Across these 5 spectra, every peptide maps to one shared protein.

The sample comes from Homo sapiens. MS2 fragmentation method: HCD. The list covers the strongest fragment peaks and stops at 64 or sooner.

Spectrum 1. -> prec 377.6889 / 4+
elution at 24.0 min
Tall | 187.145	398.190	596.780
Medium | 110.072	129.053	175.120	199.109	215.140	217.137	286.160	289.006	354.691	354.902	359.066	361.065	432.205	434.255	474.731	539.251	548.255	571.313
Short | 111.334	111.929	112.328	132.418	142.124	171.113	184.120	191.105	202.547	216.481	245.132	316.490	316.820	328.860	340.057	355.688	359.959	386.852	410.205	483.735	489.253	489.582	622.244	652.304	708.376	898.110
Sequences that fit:
  TLTPEEEHHMKR | very strong
Peak assignments:
110.072 → H immonium
171.113 → int TP-CO
175.120 → y1
187.145 → a2
199.109 → int TP
215.140 → b2
286.160 → y4++
354.691 → y5++
398.190 → y9+++
410.205 → y6-H2O++
434.255 → y3
474.731 → y7-H2O++
483.735 → y7++
539.251 → y8-H2O++
548.255 → y8++
571.313 → y4
596.780 → y9++
622.244 → int PEEEH
708.376 → y5

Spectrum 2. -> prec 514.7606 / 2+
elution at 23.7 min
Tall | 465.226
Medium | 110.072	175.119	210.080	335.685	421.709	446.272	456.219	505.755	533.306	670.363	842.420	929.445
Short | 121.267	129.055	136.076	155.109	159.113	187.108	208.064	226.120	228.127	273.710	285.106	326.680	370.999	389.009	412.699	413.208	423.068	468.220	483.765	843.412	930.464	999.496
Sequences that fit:
  VSGDHSGTLR | very strong
Peak assignments:
110.072 → H immonium
159.113 → a2
175.119 → y1
187.108 → b2
226.120 → b3-H2O
326.680 → y6-H2O++
335.685 → y6++
421.709 → y8++
446.272 → y4
456.219 → y9-H2O++
465.226 → y9++
505.755 → precursor-H2O++
533.306 → y5
670.363 → y6
842.420 → y8
929.445 → y9

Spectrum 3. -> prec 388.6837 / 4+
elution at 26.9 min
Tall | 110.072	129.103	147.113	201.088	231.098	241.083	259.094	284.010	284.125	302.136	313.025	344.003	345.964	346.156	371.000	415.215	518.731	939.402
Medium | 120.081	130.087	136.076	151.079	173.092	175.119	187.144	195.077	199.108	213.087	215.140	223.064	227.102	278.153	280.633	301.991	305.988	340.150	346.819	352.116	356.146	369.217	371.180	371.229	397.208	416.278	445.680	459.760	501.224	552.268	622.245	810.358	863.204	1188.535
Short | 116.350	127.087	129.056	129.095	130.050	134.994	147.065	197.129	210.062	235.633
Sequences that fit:
  AETLTPEEEHHMK | very strong
Peak assignments:
110.072 → H immonium
129.103 → y1-H2O
130.087 → y1-NH3
147.113 → y1
173.092 → a2
187.144 → int TL-CO
197.129 → int TL-H2O
199.108 → int TP
201.088 → b2
213.087 → int ET-H2O
215.140 → int TL
227.102 → int PE
231.098 → int ET
241.083 → int EE-H2O
259.094 → int EE
278.153 → y2
284.125 → b3-H2O
302.136 → b3
346.156 → y8+++
356.146 → int PEE
397.208 → b4-H2O
415.215 → b4
518.731 → y8++
552.268 → y4
622.245 → int PEEEH
810.358 → y6
939.402 → y7

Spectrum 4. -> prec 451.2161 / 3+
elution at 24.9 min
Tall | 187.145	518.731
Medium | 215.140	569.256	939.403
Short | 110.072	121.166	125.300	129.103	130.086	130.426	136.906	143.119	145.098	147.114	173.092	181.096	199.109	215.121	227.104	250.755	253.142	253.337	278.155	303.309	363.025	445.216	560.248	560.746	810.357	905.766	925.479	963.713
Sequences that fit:
  TLTPEEEHHMK | very strong
Peak assignments:
110.072 → H immonium
129.103 → y1-H2O
130.086 → y1-NH3
147.114 → y1
181.096 → int TP-H2O
187.145 → a2
199.109 → int TP
215.140 → b2
227.104 → int PE
278.155 → y2
445.216 → precursor-H2O+++
518.731 → y8++
560.248 → y9-H2O++
560.746 → y9-NH3++
569.256 → y9++
810.357 → y6
939.403 → y7

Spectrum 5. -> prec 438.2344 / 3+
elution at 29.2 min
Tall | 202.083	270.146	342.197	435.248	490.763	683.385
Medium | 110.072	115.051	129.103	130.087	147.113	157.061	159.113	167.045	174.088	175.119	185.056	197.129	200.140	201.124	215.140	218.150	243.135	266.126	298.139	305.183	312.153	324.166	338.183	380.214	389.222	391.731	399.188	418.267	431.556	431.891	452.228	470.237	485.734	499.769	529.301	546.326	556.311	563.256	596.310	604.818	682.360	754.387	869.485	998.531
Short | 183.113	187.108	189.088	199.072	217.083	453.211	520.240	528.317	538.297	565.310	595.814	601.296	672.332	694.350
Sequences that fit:
  SNIESVHQISAK | very strong
Peak assignments:
110.072 → H immonium
129.103 → y1-H2O
130.087 → y1-NH3
147.113 → y1
159.113 → int SV-CO
174.088 → a2
185.056 → b2-NH3
187.108 → int SV
189.088 → int ES-CO
199.072 → int ES-H2O
200.140 → y2-H2O
201.124 → y2-NH3
202.083 → b2
215.140 → int IE-CO
217.083 → int ES
218.150 → y2
243.135 → int IE
266.126 → int HQ
298.139 → b3-NH3
305.183 → y3
324.166 → int SVH
342.197 → y6++
391.731 → y7++
418.267 → y4
435.248 → y8++
452.228 → int SVHQ
453.211 → int ESVH
490.763 → y9-H2O++
499.769 → y9++
528.317 → y5-H2O
529.301 → y5-NH3
546.326 → y5
556.311 → y10++
604.818 → y11-NH3++
683.385 → y6
869.485 → y8
998.531 → y9

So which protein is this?
Rho guanine nucleotide exchange factor 38 (ARHGEF38, Q9NXL2).

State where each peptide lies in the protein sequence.
VSGDHSGTLR (42-51), AETLTPEEEHHMK (77-89), TLTPEEEHHMK (79-89), TLTPEEEHHMKR (79-90), SNIESVHQISAK (139-150).

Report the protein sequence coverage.
5%, that is 36 of 777 residues.